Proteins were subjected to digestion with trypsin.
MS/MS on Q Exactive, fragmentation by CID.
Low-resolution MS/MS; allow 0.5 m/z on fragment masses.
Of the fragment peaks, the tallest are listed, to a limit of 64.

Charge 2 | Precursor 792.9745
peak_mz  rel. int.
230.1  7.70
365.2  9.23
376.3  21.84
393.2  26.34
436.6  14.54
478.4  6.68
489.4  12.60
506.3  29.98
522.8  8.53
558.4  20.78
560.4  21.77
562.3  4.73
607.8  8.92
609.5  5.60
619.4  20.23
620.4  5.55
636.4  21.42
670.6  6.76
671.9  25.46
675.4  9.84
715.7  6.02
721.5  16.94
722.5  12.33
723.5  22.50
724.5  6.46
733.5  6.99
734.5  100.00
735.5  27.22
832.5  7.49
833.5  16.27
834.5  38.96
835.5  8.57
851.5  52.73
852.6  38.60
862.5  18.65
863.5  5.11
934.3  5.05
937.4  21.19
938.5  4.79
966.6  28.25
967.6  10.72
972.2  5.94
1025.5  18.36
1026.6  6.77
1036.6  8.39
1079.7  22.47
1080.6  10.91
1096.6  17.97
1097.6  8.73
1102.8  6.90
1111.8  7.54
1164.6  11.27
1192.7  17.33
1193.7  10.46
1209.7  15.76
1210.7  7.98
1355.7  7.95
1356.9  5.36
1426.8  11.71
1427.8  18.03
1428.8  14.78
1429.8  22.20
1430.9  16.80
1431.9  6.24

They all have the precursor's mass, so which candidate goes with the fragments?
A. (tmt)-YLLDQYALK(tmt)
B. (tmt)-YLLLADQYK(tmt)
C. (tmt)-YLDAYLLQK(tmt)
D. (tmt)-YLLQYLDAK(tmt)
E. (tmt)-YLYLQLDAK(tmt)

The answer is A.

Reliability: very strong, 99%
Assigned peaks:
376.3  y(1)
489.4  y(2)
560.4  y(3)
723.5  y(4)
851.5  y(5)
966.6  y(6)
1079.7  y(7)
1192.7  y(8)
393.2  b(1)
506.3  b(2)
619.4  b(3)
734.5  b(4)
862.5  b(5)
1025.5  b(6)
1096.6  b(7)
1209.7  b(8)
833.5  y(5)-H2O
365.2  a(1)
478.4  a(2)
834.5  y(5)-NH3 or a(5)
620.4  b(3) iso1
724.5  y(4) iso1
735.5  b(4) iso1
863.5  b(5) iso1
967.6  y(6) iso1
1026.6  b(6) iso1
1080.6  y(7) iso1
1097.6  b(7) iso1
1193.7  y(8) iso1
1210.7  b(8) iso1